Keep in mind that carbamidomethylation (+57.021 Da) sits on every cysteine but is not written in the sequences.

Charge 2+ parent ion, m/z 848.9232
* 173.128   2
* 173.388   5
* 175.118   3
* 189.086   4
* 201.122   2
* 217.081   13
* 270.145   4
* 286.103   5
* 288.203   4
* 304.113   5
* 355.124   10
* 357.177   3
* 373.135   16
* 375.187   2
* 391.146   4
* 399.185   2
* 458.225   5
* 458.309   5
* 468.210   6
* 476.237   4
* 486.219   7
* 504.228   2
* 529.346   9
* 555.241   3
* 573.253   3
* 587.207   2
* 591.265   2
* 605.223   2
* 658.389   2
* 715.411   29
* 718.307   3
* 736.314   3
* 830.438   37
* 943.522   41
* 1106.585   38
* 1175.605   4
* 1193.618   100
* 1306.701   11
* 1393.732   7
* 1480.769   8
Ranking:
* SESSISYLDGEAGILR (99%)
Mods: none; Chemical formula: C72H117N19O28; Calculated mass: 1695.8315 Da; Precursor mass error: +0.2 ppm; Cleavages seen: 13 of 15; Cleavage: one end was not made by the enzyme; Order not shown by the fragments: S1-E2, G13-I14
Peaks accounted for: 1193.618 y11, 943.522 y9, 1106.585 y10, 830.438 y8, 715.411 y7, 373.135 b4-H2O, 217.081 b2, 1306.701 y12, 529.346 y5, 1480.769 y14, 486.219 b5-H2O, 1393.732 y13, 286.103 b3-H2O, 458.309 y4, 304.113 b3, 476.237 a5, 1175.605 y11-H2O, 391.146 b4, 288.203 y2, 189.086 a2, 175.118 y1, 736.314 b7-H2O, 573.253 b6-H2O, 591.265 b6, 658.389 y6, 375.187 SSIS internal, 504.228 b5, 201.122 SI internal, 173.128 SI-CO internal

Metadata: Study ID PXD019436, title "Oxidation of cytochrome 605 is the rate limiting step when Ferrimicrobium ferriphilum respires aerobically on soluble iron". Organism: Ferrimicrobium acidiphilum DSM 19497. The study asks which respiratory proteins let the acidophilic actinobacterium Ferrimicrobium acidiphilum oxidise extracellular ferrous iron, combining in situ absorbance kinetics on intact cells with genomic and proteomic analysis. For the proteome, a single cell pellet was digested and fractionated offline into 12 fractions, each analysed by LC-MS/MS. Conditions of this sample: run type: fraction series; strain: DSM 19497; material: cells; fraction: basic reverse phase fraction 07. Enzymatic digestion was performed using trypsin. Instrument used: Orbitrap Fusion. Fragmentation used: HCD.